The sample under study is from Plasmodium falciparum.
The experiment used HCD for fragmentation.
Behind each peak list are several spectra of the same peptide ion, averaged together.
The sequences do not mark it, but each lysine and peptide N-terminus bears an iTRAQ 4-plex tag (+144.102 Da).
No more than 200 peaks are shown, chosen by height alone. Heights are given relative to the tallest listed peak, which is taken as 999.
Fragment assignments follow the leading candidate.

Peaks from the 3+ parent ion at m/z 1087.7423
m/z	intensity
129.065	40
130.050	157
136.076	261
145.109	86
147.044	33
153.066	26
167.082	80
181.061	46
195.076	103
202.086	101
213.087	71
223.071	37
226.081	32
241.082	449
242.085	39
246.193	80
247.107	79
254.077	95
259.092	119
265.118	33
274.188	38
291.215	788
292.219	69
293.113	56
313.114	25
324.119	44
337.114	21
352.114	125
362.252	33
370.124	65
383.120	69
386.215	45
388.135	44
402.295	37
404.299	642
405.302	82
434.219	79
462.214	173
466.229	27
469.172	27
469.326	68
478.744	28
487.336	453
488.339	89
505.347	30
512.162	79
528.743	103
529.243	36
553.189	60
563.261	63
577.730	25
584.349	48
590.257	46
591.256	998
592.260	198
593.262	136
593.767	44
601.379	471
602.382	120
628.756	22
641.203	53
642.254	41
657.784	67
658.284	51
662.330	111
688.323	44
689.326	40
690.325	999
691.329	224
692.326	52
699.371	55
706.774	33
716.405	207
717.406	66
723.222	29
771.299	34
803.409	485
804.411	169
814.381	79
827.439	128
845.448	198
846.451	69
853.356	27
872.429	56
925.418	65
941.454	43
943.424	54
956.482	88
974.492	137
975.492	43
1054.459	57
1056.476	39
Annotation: 291.215 (y1 +K); 404.299 (y2 +L); 814.381 (y5 +DNT(ph)); 943.424 (y6 +E); 462.214 (b3 +EGM); 591.256 (b4 +E); 690.325 (b5 +V); 803.409 (b6 +L); 274.188 (y1-17); 487.336 (y3-98); 601.379 (y4-98); 716.405 (y5-98); 845.448 (y6-98); 925.418 (y6-18); 974.492 (y7-98); 1054.459 (y7-18); 872.429 (b7-98); 434.219 (a3); 563.261 (a4); 662.330 (a5); 241.082 (int EE-18); 259.092 (int EE); 265.118 (int EY-28); 293.113 (int EY); 370.124 (int EEE-18); 388.135 (int EEE); 136.076 (imm(Y)); 145.109 (tag ion); 242.085 (int EE-18 isotope); 292.219 (y1 isotope); 405.302 (y2 isotope); 488.339 (y3-98 isotope); 592.260 (b4 isotope); 593.262 (b4 2nd isotope); 602.382 (y4-98 isotope); 691.329 (b5 isotope); 692.326 (b5 2nd isotope); 717.406 (y5-98 isotope); 804.411 (b6 isotope); 846.451 (y6-98 isotope); 975.492 (y7-98 isotope)
Top candidate: EGMEVLS(ph)S(ph)DEEEEEEYEEDNT(ph)LK [high]
Modified residues: phosphorylation on S7, phosphorylation on S8 and phosphorylation on T21; Elemental formula: C119[13C]6H196N27[15N]2O64P3S; Share of listed intensity explained: 76%; Cleavages seen: 8 of 22; Stretches of unproven order: E1-M3, S7-E17, D19-T21